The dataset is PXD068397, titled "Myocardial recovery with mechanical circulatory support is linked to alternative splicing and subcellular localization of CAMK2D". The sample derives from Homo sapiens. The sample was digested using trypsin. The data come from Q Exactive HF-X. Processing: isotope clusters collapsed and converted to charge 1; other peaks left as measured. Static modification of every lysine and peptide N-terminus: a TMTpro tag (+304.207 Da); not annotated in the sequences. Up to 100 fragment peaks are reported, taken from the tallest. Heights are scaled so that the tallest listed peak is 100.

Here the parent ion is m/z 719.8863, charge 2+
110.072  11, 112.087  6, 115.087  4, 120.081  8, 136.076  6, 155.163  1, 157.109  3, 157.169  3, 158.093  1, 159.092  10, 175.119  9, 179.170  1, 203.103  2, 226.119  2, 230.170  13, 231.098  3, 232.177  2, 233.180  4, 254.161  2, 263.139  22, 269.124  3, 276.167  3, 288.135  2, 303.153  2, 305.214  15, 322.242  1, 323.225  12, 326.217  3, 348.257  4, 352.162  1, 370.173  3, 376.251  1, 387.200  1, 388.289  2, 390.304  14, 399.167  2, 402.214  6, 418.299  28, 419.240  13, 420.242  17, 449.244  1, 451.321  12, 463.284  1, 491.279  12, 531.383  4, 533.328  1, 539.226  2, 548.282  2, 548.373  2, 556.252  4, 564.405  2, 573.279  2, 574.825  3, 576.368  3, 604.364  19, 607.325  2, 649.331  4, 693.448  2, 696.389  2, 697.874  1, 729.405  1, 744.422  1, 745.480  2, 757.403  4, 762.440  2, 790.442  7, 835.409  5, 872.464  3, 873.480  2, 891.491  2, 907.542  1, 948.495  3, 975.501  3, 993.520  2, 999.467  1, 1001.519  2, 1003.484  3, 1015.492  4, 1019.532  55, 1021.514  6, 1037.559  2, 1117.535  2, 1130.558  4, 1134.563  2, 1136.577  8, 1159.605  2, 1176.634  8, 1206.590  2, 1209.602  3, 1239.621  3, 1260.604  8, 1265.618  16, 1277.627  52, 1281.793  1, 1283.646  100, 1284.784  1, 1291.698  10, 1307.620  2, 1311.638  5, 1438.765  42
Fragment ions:
ion	m/z
y_2	263.14
y_3	419.24
y_4	548.28
y_5	649.33
y_6	835.41
y_7	948.50
y_8	1019.53
b_1	420.24
b_2	491.28
b_3	604.36
b_4	790.44
b_5	891.49
b_7	1176.63
y_3-NH3	402.21
y_8-H2O	1001.52
b_5-H2O	873.48
b_7-NH3	1159.61
a_2	463.28
a_3	576.37
precursor	1438.77
internal TER	387.20
internal WTER	573.28
immonium R-NH3	112.09
immonium F	120.08
immonium W	159.09
whole tag	305.21
Best candidate: DAIWTERPF
ID confidence: 99%
Formula: C61[13C]7H100N14[15N]2O18 | Precursor error: +0.2 ppm | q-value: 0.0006 | Protein: Target of Nesh-SH3 (ABI3BP, Q7Z7G0) | Protein positions: 939-947 | Neutral mass: 1437.758 Da | Termini: one end was not made by the enzyme | Stretches of unproven order: P8-F9